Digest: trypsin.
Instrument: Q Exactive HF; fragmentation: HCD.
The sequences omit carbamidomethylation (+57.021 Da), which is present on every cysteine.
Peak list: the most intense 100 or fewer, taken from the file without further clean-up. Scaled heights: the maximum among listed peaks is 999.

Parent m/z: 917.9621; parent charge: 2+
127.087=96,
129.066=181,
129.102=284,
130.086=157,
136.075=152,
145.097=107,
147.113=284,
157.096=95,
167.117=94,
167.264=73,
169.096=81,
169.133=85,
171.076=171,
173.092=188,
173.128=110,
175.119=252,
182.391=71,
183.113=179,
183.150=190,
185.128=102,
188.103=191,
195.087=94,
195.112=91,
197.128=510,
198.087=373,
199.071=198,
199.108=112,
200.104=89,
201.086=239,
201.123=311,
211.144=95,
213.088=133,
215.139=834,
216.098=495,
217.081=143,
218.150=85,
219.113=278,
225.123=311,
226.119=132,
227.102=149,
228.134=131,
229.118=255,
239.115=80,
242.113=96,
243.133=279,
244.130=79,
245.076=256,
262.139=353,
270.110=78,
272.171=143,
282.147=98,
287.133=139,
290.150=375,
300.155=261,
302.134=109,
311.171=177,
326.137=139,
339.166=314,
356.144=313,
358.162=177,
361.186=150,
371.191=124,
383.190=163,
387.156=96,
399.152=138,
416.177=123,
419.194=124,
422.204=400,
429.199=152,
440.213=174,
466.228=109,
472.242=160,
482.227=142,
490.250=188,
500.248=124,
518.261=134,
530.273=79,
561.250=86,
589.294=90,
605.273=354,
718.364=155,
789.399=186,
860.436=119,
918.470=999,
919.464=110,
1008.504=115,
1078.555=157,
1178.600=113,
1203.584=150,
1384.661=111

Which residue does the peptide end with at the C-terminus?
K (lysine).

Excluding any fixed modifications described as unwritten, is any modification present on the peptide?
No, there is none to report.

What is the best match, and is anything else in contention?
ELNTAEVAFAAIDEVDK
Posterior probability: 99%
Other candidates: none found

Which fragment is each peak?
129.102 -> y1-H2O | 130.086 -> y1-NH3 | 147.113 -> y1 | 215.139 -> a2 | 225.123 -> b2-H2O | 243.133 -> b2 | 244.130 -> y2-H2O | 262.139 -> y2 | 282.147 -> internal AEV-H2O | 287.133 -> internal NTA | 290.150 -> internal AFA | 300.155 -> internal AEV | 302.134 -> internal TAE | 339.166 -> b3-H2O | 358.162 -> internal IDE | 361.186 -> internal AFAA | 371.191 -> internal AEVA | 416.177 -> internal NTAE | 422.204 -> y8-NH3 2+ | 429.199 -> internal AIDE | 440.213 -> b4-H2O | 472.242 -> y4-H2O | 490.250 -> y4 | 605.273 -> y5 | 718.364 -> y6 | 789.399 -> y7 | 860.436 -> y8